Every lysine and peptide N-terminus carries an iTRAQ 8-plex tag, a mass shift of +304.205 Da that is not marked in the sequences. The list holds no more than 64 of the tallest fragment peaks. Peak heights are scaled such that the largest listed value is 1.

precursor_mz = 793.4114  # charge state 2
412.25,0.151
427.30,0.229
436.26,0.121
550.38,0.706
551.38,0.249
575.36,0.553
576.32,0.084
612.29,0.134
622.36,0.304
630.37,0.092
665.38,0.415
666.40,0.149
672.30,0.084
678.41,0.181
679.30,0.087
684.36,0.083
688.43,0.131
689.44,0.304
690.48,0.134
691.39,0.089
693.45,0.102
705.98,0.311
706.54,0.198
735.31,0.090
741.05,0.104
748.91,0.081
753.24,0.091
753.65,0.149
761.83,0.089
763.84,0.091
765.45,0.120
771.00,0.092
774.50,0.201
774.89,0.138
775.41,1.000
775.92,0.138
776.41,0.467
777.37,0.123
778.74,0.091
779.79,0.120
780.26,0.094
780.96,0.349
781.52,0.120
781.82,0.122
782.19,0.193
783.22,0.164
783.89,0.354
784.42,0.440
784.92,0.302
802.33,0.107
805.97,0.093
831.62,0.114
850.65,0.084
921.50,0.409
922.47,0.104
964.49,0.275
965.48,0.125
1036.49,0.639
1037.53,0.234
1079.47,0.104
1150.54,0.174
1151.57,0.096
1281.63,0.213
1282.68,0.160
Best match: MADALDN(+0.98)YVIR
Match probability: 99%
Elemental formula: C62[13C]7H112N17[15N]O22S; Calculated mass: 1584.8124 Da; Precursor mass error: -2.6 ppm; Matched intensity: 39%; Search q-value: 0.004; Organism: Homo sapiens
Marked peaks:
412.25,0.151 (?)
427.30,0.229 (?)
436.26,0.121 (b1)
550.38,0.706 (y4)
551.38,0.249 (y4 isotope)
575.36,0.553 (?)
576.32,0.084 (?)
612.29,0.134 (?)
622.36,0.304 (b3)
630.37,0.092 (?)
665.38,0.415 (y5)
666.40,0.149 (y5 isotope)
672.30,0.084 (?)
678.41,0.181 (?)
679.30,0.087 (?)
684.36,0.083 (?)
688.43,0.131 (?)
689.44,0.304 (?)
690.48,0.134 (?)
691.39,0.089 (?)
693.45,0.102 (b4)
705.98,0.311 (?)
706.54,0.198 (?)
735.31,0.090 (?)
741.05,0.104 (?)
748.91,0.081 (?)
753.24,0.091 (?)
753.65,0.149 (?)
761.83,0.089 (?)
763.84,0.091 (?)
765.45,0.120 (?)
771.00,0.092 (?)
774.50,0.201 (?)
774.89,0.138 (?)
775.41,1.000 (?)
775.92,0.138 (?)
776.41,0.467 (?)
777.37,0.123 (?)
778.74,0.091 (?)
779.79,0.120 (?)
780.26,0.094 (y6)
780.96,0.349 (?)
781.52,0.120 (?)
781.82,0.122 (?)
782.19,0.193 (?)
783.22,0.164 (?)
783.89,0.354 (?)
784.42,0.440 (parent-H2O++)
784.92,0.302 (?)
802.33,0.107 (?)
805.97,0.093 (?)
831.62,0.114 (?)
850.65,0.084 (?)
921.50,0.409 (b6)
922.47,0.104 (b6 isotope)
964.49,0.275 (y8)
965.48,0.125 (y8 isotope)
1036.49,0.639 (b7)
1037.53,0.234 (b7 isotope)
1079.47,0.104 (y9)
1150.54,0.174 (y10)
1151.57,0.096 (y10 isotope)
1281.63,0.213 (b9-NH3)
1282.68,0.160 (b9-NH3 isotope)

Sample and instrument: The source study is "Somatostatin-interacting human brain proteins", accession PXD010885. Organism: Homo sapiens. The sample: material: brain frontal lobe extract; clinical group: non-dementia postmortem; extract: streptavidin affinity capture eluate with biotinylated somatostatin peptide baits; mixed baits: SST28, SST14, SST14Δ7–10 control. Enzyme used for proteolysis: trypsin. MS instrument: Orbitrap Fusion ETD | fragmentation: CID. Fragments were measured at unit resolution, so match them within 0.5 m/z.